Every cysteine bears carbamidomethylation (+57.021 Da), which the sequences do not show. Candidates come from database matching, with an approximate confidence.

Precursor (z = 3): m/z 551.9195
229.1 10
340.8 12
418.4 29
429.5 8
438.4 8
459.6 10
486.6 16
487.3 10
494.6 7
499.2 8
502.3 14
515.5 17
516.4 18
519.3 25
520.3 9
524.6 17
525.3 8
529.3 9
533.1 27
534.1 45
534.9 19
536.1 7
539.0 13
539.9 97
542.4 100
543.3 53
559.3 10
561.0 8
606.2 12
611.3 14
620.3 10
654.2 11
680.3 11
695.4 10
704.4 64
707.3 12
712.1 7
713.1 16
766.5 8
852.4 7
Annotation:
* 229.1 = b2
* 418.4 = y9²⁺
* 519.3 = y5
* 520.3 = y5 M+1
* 559.3 = b12-H2O²⁺
* 606.2 = y6
* 611.3 = y13-H2O²⁺
* 620.3 = y13²⁺
* 704.4 = y15-H2O²⁺
* 707.3 = y7
Interpretation: VESVTSDTGATSGEEGK, highly likely
Calculated mass: 1652.7377 Da | Share of listed intensity explained: 25% | Cleavages seen: 6 of 16 | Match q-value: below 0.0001 | Order taken from the database: V1-E2, S3-V4, T5-T8, G9-A10, G13-K17

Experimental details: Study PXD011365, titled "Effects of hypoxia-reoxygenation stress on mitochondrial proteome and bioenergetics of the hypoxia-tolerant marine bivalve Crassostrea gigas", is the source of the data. Sample species: Magallana gigas. Recorded for this sample: material: gill mitochondria; extract: phosphoprotein-enriched mitochondrial proteins. Digestion protease: trypsin. Fragment masses are of low resolution, good to about 0.5 m/z.